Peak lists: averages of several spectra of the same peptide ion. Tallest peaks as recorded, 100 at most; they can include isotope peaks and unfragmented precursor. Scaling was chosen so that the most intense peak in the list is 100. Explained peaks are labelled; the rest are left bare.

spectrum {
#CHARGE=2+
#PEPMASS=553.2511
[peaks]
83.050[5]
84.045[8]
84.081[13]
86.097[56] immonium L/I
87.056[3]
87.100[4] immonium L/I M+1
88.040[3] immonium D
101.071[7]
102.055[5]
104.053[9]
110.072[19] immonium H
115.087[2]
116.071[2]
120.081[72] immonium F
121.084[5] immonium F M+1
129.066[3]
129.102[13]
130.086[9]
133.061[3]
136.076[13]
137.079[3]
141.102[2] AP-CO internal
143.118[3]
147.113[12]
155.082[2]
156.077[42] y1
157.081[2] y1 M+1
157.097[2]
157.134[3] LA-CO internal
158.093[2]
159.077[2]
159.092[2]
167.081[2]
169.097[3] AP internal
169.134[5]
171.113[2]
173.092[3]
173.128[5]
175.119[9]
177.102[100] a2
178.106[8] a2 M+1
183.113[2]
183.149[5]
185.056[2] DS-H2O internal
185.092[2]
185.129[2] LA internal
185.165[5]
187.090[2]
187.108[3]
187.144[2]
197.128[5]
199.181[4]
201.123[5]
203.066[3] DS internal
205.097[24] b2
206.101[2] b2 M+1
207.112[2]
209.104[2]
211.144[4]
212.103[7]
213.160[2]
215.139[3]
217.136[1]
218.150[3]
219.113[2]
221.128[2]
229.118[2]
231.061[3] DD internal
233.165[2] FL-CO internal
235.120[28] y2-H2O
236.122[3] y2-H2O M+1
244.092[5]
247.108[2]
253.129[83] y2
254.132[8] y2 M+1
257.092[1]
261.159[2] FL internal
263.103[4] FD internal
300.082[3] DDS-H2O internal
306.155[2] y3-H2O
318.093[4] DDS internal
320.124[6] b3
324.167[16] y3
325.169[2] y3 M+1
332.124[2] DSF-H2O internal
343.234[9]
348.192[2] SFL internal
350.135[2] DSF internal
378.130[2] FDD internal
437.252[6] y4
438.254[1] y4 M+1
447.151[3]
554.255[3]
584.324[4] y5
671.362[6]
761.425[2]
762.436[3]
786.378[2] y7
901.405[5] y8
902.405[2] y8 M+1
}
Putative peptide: GFDDSFLAPH (confidence 99%)
Formula: C51H68N12O16; Explained intensity: 69%; Bonds covered: 7 of 9; Order taken from the database: G1-F2, D4-S5

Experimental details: The sample under study is from Escherichia coli. Fragmentation: HCD.